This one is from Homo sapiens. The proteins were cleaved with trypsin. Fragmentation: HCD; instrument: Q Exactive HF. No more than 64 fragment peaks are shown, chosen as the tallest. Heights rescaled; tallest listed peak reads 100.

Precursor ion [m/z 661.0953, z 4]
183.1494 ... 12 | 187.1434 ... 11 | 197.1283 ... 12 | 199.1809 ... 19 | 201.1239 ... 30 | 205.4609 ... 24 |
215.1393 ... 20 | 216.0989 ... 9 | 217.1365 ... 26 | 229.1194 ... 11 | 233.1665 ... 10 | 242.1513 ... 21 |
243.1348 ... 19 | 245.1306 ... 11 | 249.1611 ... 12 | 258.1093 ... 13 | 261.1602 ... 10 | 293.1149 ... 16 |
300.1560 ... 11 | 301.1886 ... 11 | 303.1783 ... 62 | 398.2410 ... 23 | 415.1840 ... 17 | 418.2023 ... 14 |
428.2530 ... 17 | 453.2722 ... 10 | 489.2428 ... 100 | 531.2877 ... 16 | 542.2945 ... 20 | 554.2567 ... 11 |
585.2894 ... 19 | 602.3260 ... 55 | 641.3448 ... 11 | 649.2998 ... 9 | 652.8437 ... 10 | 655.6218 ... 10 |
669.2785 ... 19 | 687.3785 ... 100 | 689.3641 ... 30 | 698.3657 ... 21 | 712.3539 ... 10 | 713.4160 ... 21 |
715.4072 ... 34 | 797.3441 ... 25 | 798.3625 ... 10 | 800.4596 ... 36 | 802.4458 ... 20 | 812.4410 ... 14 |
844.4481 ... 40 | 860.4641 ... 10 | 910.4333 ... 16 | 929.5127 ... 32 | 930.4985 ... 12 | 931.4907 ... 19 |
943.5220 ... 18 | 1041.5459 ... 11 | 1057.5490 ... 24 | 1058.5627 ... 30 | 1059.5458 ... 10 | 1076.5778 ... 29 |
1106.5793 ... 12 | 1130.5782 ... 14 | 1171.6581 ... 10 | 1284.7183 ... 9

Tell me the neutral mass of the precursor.
2640.352 Da [(m/z − 1.00728) × 4].

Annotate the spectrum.
303.1783 [y2], 489.2428 [y4], 602.3260 [y5], 715.4072 [y6], 844.4481 [y7], 943.5220 [y8], 1106.5793 [y9], 542.2945 [b5], 689.3641 [b6], 802.4458 [b7], 931.4907 [b8], 1130.5782 [b10], 300.1560 [DIA internal], 428.2530 [KDIA internal]

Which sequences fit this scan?
NKDIAFLEAQIYEYVEILGEQR
Reliability: near certain, 99%
Runners-up: none close

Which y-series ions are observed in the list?
y2, y4, y5, y6, y7, y8 and y9.

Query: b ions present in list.
b5, b6, b7, b8 and b10.